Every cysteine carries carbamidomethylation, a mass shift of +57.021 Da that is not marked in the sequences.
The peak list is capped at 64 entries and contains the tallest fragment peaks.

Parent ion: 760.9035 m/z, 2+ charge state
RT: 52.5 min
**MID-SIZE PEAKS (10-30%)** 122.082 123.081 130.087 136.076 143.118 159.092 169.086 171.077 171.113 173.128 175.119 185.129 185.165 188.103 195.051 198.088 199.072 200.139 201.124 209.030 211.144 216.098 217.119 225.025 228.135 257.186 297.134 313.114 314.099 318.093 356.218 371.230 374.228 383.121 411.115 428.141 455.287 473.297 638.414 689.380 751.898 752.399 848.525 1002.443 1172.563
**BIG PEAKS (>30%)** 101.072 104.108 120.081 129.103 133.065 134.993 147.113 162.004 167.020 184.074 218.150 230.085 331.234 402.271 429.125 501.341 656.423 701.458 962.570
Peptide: QSDDLNFSIVALAK
Reliability: 0.99
Mods: none
Theoretical neutral mass: 1519.7882 Da
Mass error: +2.8 ppm
Explained intensity: 49%
Cleavages seen: 9 of 13
Observed mass: 1519.792 Da
Order not shown by the fragments: Q1-S2, D3-L5, S8-I9
Annotation:
mz,ion
101.072,a1
120.081,imm F
129.103,y1-H2O
130.087,y1-NH3
143.118,int(VA-CO)
147.113,y1
171.113,int(VA)
185.129,int(AL)
188.103,a2
198.088,b2-H2O
199.072,b2-NH3
200.139,y2-H2O
201.124,y2-NH3
216.098,b2
218.150,y2
228.135,int(LN)
313.114,b3-H2O
314.099,b3-NH3
318.093,int(SDD)
331.234,y3
371.230,int(SIVA)
402.271,y4
428.141,b4-H2O
429.125,b4-NH3
501.341,y5
701.458,y7
751.898,precursor-H2O^2
752.399,precursor-H2O^2 13C
848.525,y8
962.570,y9
1172.563,b11-H2O

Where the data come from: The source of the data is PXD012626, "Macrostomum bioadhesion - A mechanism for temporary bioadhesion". Material from Macrostomum lignano was analysed. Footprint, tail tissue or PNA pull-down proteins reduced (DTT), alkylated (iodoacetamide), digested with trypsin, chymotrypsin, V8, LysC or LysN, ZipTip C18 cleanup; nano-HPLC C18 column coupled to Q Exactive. Digestion: trypsin. Spectra from Q Exactive, fragmentation method HCD.